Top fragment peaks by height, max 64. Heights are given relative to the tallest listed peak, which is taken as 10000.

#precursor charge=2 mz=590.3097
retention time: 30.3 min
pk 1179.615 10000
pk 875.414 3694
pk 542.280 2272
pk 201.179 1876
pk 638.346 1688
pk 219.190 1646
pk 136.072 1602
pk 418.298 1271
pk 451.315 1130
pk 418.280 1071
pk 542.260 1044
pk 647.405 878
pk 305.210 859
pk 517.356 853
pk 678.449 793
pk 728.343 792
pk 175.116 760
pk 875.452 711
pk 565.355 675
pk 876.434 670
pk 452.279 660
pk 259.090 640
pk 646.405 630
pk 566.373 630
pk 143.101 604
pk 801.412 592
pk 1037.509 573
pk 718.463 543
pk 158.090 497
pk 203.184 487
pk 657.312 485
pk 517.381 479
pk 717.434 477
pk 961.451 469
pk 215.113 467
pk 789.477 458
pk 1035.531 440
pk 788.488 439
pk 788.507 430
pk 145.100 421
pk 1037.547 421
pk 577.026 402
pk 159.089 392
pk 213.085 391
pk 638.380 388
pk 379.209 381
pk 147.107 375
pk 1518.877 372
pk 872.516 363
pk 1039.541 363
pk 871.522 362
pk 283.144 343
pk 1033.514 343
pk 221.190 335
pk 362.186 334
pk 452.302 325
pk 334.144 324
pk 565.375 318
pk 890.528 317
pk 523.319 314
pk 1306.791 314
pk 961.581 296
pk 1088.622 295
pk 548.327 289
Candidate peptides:
* [iTRAQ8plex]-FADYFGR	firm
Modified residues: an iTRAQ 8-plex tag on the N-terminus | Molecular formula: C49[13C]7H78N13[15N]O14 | Explained intensity: 36% | Backbone bonds with an ion: 5 of 6 | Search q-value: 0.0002 | Order not shown by the fragments: F5-G6
What each peak is:
  158.090 y1-NH3
  175.116 y1
  215.113 y2-NH3
  362.186 y3-NH3
  379.209 y3
  452.279 b1
  523.319 b2
  542.280 y4
  638.346 b3
  657.312 y5
  728.343 y6
  801.412 b4
  1179.615 precursor
Looks chimeric with: [iTRAQ8plex]-LVEAATAQLNK[iTRAQ8plex] (3+, m/z 589.36): b3 646.405, y3 678.449, b5 788.488, b8 1088.622

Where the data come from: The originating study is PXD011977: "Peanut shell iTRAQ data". Biological source: Arachis hypogaea. Recorded for this sample: run type: fraction series; material: shell; extract: high-pH reversed-phase peptide fraction; itraq channels: mixed treatment conditions. For digestion, trypsin was used. MS used: TripleTOF 5600.